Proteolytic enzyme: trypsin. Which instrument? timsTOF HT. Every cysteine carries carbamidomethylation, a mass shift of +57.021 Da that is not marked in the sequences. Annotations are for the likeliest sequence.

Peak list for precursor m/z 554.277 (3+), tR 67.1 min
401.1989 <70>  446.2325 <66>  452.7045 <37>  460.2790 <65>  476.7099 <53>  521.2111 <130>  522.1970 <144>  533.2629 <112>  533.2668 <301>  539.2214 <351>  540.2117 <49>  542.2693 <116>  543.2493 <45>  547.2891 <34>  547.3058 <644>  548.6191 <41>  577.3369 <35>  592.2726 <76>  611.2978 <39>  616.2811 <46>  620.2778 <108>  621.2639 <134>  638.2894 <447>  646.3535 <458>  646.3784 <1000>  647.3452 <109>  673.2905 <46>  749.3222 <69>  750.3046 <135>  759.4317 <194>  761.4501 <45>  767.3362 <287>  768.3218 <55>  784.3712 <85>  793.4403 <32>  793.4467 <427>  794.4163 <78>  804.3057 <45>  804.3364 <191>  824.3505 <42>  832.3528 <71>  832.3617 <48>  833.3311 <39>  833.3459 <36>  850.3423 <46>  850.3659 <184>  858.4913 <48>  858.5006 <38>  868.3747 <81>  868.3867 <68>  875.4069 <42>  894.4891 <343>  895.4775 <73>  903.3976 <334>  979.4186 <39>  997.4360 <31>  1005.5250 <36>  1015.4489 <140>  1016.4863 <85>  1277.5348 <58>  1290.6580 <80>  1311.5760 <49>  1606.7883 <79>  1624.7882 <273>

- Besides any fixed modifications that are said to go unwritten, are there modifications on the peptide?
  No, nothing to report.

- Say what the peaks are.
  [(460.2790, "y4"), (547.3058, "y5"), (646.3784, "y6"), (793.4467, "y7"), (894.4891, "y8"), (539.2214, "b5"), (638.2894, "b6"), (767.3362, "b7"), (868.3747, "b8"), (1015.4489, "b9"), (1005.5250, "y9-H2O"), (1290.6580, "y12-H2O"), (521.2111, "b5-H2O"), (522.1970, "b5-NH3"), (620.2778, "b6-H2O"), (621.2639, "b6-NH3"), (749.3222, "b7-H2O"), (750.3046, "b7-NH3"), (850.3659, "b8-H2O"), (997.4360, "b9-H2O"), (592.2726, "b11-H2O++")]

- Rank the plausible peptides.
  QHSADVETFVSEAIK 99%

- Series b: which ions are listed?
  b5, b6, b7, b8 and b9.